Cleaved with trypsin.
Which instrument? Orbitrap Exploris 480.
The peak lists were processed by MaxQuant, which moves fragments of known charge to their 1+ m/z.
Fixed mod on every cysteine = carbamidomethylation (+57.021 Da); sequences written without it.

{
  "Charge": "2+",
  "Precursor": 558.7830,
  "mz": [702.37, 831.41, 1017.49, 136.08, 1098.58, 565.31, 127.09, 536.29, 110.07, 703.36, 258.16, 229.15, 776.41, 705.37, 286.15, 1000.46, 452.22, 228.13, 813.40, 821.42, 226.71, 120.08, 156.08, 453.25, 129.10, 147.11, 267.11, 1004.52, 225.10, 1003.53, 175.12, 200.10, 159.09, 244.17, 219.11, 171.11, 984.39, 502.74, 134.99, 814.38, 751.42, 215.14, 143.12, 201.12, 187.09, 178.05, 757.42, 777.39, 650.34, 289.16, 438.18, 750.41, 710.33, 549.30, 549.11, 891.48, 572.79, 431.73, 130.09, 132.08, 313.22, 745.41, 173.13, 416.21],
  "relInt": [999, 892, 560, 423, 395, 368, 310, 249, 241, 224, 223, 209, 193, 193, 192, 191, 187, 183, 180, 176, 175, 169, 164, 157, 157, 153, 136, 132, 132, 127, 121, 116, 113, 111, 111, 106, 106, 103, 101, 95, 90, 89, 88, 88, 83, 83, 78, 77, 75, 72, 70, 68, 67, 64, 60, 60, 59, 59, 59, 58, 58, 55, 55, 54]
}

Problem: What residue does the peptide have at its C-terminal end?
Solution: Arginine, written R.

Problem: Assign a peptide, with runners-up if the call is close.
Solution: VWEHLYNR - 99%

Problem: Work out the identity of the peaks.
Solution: y1 175.12 | y2 289.16 | y3 452.22 | y4 565.31 | y5 702.37 | y6 831.41 | y6++ 416.21 | y7 1017.49 | b2 286.15 | y6-H2O 813.40 | y6-NH3 814.38 | y7-NH3 1000.46 | a2 258.16 | imm(H) 110.07 | imm(Y) 136.08 | imm(W) 159.09

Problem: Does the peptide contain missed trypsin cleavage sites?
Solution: It has none.

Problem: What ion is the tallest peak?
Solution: m/z 702.37 is assigned as y5, that is, the last 5 residues (HLYNR), charge 1+.

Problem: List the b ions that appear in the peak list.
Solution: b2.